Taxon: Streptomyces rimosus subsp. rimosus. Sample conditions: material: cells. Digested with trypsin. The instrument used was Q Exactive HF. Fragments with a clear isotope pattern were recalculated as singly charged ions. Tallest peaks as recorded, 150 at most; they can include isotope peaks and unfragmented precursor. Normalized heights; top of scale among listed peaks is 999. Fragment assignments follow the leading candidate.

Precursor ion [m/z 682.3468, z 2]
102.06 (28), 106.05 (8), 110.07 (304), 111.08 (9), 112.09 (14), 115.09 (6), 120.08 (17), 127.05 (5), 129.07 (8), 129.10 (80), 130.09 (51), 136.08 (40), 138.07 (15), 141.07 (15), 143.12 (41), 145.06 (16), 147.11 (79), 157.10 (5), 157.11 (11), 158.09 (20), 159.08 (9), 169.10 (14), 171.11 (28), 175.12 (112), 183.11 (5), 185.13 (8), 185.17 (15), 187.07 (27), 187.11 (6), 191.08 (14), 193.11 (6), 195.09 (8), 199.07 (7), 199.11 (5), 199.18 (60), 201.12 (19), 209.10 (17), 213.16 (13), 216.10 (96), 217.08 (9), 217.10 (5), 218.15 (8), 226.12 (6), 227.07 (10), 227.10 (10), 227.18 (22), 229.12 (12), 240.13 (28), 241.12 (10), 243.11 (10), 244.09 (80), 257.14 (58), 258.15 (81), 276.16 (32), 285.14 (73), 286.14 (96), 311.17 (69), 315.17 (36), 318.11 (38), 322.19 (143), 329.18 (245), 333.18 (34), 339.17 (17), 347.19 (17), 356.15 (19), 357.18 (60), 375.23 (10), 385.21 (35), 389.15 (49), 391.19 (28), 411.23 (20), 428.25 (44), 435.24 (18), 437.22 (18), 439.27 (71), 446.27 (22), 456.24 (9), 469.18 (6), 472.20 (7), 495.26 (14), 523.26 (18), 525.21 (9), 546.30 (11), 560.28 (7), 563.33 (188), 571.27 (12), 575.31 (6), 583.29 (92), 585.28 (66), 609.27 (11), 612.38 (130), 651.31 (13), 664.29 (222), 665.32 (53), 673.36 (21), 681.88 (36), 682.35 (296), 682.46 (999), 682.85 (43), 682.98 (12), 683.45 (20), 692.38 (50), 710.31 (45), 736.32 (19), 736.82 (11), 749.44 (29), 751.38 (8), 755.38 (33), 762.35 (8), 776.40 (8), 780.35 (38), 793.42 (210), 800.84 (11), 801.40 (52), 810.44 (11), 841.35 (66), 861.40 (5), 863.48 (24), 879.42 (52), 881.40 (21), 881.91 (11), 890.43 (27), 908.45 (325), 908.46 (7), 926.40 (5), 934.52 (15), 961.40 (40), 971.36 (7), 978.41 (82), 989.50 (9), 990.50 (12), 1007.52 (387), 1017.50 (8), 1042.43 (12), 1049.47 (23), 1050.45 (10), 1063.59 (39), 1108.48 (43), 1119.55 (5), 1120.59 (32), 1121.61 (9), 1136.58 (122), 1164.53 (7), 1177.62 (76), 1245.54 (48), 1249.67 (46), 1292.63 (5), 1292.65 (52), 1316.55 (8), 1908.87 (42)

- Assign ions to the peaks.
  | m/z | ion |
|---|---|
| 147.11 | y1 |
| 563.33 | y4 |
| 692.38 | y5 |
| 793.42 | y6 |
| 908.45 | y7 |
| 1007.52 | y8 |
| 1177.62 | y10 |
| 1292.65 | y11 |
| 187.07 | b2 |
| 244.09 | b3 |
| 357.18 | b4 |
| 456.24 | b5 |
| 571.27 | b6 |
| 129.10 | y1-18 |
| 130.09 | y1-17 |
| 546.30 | y4-17 |
| 776.40 | y6-17 |
| 890.43 | y7-18 |
| 989.50 | y8-18 |
| 990.50 | y8-17 |
| 227.07 | b3-17 |
| 339.17 | b4-18 |
| 881.40 | b9-17 |
| 159.08 | a2 |
| 216.10 | a3 |
| 329.18 | a4 |
| 428.25 | a5 |
| 682.35 | parent^2 |
| 286.14 | int N(+0.98)GI |
| 385.21 | int N(+0.98)GIV |
| 102.06 | imm(E) |
| 112.09 | imm(R-17) |
| 136.08 | imm(Y) |
| 217.10 | a3 M+1 |
| 682.85 | parent^2 M+1 |

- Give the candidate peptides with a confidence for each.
  AN(+0.98)GIVDTEPYRK
P(correct): 99%
Next best: none

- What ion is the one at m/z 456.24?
  What appears at m/z 456.24 is b5, namely the first 5 residues (ANGIV), charge 1+.